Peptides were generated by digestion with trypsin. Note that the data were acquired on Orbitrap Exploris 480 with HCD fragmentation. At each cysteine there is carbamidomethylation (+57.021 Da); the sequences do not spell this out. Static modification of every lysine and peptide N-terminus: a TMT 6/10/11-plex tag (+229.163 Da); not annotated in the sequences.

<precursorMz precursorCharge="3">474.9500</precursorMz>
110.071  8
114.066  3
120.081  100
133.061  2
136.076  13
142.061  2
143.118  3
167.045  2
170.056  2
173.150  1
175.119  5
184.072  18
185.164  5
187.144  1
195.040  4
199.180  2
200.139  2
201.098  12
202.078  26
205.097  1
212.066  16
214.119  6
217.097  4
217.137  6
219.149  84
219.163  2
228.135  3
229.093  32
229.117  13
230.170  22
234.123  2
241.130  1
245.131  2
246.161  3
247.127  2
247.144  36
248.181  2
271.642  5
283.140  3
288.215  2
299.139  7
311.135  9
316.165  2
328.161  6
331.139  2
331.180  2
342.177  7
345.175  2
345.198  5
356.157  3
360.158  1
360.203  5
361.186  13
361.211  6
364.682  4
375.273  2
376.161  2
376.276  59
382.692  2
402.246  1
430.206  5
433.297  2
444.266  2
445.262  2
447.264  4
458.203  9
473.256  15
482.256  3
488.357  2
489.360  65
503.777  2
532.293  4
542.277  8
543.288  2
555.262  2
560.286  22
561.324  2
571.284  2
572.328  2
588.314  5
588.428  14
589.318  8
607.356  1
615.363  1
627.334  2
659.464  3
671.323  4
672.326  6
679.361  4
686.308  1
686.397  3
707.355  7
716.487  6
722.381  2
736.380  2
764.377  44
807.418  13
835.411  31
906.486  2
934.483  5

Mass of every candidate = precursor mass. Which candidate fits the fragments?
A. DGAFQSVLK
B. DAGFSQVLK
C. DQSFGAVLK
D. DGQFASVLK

Answer: C

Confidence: 0.99
Peak annotations: [(376.276, "y1+"), (489.360, "y2+"), (588.428, "y3+"), (659.464, "y4+"), (716.487, "y5+"), (345.198, "b1+"), (473.256, "b2+"), (560.286, "b3+"), (707.355, "b4+"), (764.377, "b5+"), (835.411, "b6+"), (934.483, "b7+"), (542.277, "b3-H2O+"), (445.262, "a2+"), (532.293, "a3+"), (679.361, "a4+"), (736.380, "a5+"), (807.418, "a6+"), (906.486, "a7+"), (205.097, "internal FG"), (228.135, "internal GAV"), (120.081, "F immonium"), (230.170, "cleaved tag")]